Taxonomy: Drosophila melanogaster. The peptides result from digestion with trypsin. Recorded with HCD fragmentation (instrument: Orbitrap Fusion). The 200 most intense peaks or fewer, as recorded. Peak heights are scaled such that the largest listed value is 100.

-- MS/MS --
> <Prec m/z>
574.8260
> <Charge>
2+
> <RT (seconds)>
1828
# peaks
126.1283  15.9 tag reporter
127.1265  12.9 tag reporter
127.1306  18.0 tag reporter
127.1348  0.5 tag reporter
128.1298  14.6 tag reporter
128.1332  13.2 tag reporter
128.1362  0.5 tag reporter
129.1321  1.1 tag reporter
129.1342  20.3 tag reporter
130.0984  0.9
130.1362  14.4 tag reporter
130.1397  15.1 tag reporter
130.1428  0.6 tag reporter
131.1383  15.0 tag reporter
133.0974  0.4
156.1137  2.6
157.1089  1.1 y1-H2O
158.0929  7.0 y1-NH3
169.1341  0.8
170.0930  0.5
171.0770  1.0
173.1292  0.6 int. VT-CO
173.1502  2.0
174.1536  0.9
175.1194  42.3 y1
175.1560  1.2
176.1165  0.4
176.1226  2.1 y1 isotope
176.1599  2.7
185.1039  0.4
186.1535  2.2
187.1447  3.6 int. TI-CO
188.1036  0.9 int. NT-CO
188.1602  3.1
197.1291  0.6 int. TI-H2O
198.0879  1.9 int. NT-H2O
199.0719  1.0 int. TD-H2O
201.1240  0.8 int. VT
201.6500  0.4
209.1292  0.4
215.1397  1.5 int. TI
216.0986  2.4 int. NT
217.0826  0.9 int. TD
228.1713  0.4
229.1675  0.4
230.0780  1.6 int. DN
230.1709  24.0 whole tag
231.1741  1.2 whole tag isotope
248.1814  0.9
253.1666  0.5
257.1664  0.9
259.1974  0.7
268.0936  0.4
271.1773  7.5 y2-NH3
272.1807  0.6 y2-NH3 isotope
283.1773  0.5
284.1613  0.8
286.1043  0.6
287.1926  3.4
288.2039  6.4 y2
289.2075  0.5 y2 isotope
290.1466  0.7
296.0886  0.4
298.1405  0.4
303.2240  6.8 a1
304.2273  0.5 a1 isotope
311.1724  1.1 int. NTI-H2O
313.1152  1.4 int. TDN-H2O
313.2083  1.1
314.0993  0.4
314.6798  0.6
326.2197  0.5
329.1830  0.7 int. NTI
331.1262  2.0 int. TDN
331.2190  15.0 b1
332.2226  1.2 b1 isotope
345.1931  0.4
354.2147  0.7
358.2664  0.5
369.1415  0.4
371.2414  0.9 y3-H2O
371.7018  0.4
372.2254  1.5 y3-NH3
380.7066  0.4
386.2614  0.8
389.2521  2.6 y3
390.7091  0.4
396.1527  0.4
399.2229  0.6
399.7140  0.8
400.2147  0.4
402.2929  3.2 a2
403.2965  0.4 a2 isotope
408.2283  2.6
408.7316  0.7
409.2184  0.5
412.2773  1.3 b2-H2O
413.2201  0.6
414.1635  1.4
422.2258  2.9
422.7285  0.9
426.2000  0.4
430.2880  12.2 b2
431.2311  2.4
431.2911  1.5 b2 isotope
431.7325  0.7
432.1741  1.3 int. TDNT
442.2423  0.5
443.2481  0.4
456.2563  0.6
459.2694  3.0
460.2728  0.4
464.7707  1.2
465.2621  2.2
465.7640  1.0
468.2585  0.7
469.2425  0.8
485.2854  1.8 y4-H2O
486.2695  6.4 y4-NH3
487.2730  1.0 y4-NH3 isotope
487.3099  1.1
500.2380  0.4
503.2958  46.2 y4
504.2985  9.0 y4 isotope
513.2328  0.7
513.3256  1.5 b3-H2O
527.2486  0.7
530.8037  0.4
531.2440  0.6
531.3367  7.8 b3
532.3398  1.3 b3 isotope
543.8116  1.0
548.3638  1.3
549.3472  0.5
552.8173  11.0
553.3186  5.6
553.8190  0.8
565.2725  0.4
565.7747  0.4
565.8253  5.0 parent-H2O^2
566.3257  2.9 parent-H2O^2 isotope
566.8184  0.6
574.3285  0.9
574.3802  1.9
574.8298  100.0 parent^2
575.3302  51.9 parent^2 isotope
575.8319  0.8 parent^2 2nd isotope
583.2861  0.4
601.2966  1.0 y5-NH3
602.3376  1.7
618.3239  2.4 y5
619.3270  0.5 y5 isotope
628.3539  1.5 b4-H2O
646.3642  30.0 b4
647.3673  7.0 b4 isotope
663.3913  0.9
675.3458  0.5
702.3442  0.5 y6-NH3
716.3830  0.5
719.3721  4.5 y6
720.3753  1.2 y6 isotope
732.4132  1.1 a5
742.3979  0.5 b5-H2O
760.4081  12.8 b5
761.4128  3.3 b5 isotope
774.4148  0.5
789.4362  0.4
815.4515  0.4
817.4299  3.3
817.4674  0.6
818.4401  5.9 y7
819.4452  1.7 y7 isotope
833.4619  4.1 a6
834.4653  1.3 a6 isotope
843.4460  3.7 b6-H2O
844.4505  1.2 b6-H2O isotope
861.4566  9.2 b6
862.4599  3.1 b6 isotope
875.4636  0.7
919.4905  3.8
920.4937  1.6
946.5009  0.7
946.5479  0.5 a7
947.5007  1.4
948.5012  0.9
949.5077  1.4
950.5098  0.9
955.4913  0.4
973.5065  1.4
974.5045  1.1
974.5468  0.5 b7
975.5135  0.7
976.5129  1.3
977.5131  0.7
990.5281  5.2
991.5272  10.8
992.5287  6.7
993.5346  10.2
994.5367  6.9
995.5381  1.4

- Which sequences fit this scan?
  [TMT6plex]-TVTDNTIR (confidence 99%)

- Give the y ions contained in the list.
  y1, y2, y3, y4, y5, y6 and y7.

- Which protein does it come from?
  Neuroglian (Nrg, P20241), residues 389 to 396 (shared; other genes: 1).

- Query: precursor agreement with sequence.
  The calculated m/z comes out at 574.8273, for an error of -2.2 ppm.